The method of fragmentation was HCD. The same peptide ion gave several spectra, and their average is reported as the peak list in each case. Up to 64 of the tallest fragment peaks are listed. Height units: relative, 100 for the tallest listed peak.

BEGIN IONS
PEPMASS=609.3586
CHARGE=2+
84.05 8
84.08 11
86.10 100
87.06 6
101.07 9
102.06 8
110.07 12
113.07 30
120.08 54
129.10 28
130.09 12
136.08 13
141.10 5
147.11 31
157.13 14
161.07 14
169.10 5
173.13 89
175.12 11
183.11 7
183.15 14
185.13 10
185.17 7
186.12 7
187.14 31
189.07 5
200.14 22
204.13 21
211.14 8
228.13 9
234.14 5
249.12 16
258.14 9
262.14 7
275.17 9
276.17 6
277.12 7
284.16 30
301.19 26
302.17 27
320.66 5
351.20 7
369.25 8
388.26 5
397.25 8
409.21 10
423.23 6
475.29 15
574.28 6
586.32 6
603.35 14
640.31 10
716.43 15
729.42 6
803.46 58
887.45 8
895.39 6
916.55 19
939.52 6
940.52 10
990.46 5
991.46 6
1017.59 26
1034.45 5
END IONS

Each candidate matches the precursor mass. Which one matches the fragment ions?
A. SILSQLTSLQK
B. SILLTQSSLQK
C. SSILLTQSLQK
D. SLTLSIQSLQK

Choice D, SLTLSIQSLQK.

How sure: near certain, 99%
Fragment assignments: y1 147.11 | y2 275.17 | y3 388.26 | y4 475.29 | y5 603.35 | y6 716.43 | y7 803.46 | y8 916.55 | y9 1017.59 | b3 302.17 | y1-H2O 129.10 | y1-NH3 130.09 | y2-NH3 258.14 | y5-NH3 586.32 | b2-H2O 183.11 | b3-H2O 284.16 | b4-H2O 397.25 | a2 173.13 | imm(Q-NH3) 84.05 | imm(K-NH3) 84.08 | imm(L/I) 86.10 | imm(Q) 101.07